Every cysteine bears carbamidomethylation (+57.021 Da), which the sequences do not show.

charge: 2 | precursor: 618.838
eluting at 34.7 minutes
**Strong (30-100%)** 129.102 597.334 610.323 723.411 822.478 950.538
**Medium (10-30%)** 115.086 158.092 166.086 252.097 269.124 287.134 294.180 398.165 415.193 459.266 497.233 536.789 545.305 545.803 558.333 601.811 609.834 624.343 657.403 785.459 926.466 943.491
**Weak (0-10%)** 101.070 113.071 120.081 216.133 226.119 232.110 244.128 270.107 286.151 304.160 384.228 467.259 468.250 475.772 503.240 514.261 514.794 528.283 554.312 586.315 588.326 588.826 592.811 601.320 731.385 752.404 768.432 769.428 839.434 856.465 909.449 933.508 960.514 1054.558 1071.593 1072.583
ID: [Carbamyl]-SRQVVRSSKF
Match probability: 0.90
Formula: C52H89N19O16
Matched intensity: 48%
Bonds covered: 7 of 9
Protein: Coronin-1A (CORO1A, P31146)
Residues: 2-11
Protein's organism: Homo sapiens
Measured neutral mass: 1235.661 Da
Residues whose order the peaks leave open: S1-R2, R6-S7
Peaks accounted for:
parent-17(2+)	610.323
y8	950.538
y6	723.411
y7	822.478
b8	943.491
y5	624.343
b8-17	926.466
internal-RSSK	459.266
parent-18(2+)	609.834
y1	166.086
y2	294.180
y9-17(2+)	545.305
y8-17	933.508
y8(2+)	475.772
imm F	120.081
b9	1071.593
y8-17(2+)	467.259
internal-SK	216.133
b7	856.465
y5-17(2+)	304.160
b9-17	1054.558
b6-17	752.404
b7-17	839.434
imm Q	101.070

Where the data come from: Sample origin: Homo sapiens. Fragmentation | HCD.